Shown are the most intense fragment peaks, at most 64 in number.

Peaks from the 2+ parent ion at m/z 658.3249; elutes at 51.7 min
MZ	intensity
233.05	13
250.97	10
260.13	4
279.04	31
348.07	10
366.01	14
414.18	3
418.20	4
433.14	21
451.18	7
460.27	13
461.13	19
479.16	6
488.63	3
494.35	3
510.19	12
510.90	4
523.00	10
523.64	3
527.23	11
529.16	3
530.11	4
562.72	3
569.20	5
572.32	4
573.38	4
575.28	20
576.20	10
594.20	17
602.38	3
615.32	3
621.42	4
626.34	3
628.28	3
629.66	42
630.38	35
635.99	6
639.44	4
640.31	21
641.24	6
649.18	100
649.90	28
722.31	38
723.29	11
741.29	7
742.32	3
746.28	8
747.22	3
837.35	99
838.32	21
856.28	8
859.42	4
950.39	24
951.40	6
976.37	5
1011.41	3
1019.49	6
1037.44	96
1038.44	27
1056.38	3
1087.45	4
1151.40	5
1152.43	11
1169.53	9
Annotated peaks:
parent-H2O 2+	649.18
y7	837.35
y9	1037.44
y6	722.31
b2	279.04
y9 isotope	1038.44
y8	950.39
y7 isotope	838.32
y5	575.28
b4-H2O	461.13
b5	594.20
b3	366.01
y4	460.27
y9-H2O 2+	510.19
y10	1152.43
y6 isotope	723.29
b3-H2O	348.07
a2	250.97
b10	1169.53
b7	856.28
a4	451.18
b6	741.29
b4	479.16
y9-H2O	1019.49
y8 isotope	951.40
b10-H2O	1151.40
y2	260.13
b9	1056.38
b6 isotope	742.32
Matches: {"YDSLDFDSLLK": 0.99}
Modifications: none
Calculated mass: 1314.6343 Da
Error: +0.7 ppm
Explained intensity: 69%
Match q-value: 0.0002
Order not fixed by the main ion series: S8-L9

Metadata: The sample: run type: standard; material: synthetic tryptic peptide pool. Fragmentation was carried out by CID, with Orbitrap Fusion ETD as the instrument. Expect fragment mass errors of up to 0.5 m/z. No biological sample was used; the peptides were synthesised.